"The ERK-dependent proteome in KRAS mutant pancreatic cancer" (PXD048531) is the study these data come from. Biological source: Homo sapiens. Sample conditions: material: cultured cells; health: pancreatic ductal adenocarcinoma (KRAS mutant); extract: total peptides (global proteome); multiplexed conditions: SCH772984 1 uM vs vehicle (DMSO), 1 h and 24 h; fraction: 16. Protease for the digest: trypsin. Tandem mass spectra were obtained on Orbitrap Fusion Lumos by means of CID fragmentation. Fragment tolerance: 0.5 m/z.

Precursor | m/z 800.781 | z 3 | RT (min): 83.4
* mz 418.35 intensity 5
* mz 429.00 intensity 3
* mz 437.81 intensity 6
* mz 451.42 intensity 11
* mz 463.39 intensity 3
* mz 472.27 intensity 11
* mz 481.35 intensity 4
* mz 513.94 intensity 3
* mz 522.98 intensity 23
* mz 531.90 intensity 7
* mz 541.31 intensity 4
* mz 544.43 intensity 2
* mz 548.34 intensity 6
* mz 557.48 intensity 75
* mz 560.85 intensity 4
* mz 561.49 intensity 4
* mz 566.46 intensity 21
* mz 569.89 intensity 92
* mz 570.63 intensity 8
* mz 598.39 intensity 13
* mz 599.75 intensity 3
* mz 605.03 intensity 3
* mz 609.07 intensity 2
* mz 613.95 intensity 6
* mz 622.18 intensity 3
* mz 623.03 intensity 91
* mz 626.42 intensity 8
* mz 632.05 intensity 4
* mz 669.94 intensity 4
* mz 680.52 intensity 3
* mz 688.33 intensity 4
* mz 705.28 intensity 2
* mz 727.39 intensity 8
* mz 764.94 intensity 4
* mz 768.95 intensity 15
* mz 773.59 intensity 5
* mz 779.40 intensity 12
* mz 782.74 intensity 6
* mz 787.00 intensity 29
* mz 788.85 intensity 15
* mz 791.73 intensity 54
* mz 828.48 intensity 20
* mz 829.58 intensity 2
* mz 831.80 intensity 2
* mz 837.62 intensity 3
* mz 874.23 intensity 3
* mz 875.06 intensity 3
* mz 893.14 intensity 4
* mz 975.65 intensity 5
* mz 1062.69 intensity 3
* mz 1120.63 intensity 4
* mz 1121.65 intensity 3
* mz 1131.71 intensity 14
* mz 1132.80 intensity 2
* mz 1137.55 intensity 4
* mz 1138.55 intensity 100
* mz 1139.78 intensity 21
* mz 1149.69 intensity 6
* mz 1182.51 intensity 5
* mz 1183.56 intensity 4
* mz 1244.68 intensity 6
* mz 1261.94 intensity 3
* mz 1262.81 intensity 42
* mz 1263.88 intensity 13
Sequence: [TMTpro]-LNLQTSTSIPNVTEM[Oxidation]K[TMTpro]
Probability: 0.99
Mods: a TMTpro tag on the N-terminus, oxidation on M15 and a TMTpro tag on K16
Elemental formula: C91[13C]14H180N22[15N]4O34S
Cleavages seen: 10 of 15
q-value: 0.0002
Source protein: Integrin alpha-2 (ITGA2, P17301)
Location: 95-110
Observed mass: 2399.321 Da
Residues the ladder does not order: N2-Q4, T5-T7, N11-V12
Peak annotations:
mz,ion
1138.55,y7
569.89,y7^2
623.03,b9-H2O^2
1262.81,b9
787.00,b12^2
566.46,b8-H2O^2
828.48,y4
1131.71,b8-H2O
598.39,y2
1263.88,b9 13C
451.42,y1
727.39,y3
626.42,y8^2
1149.69,b8
418.35,b1
773.59,b4
975.65,b15^2
632.05,b9^2
1120.63,y7-H2O
669.94,y9^2
680.52,b10^2
1062.69,b7
837.62,b13^2
829.58,y4 13C
1132.80,b8-H2O 13C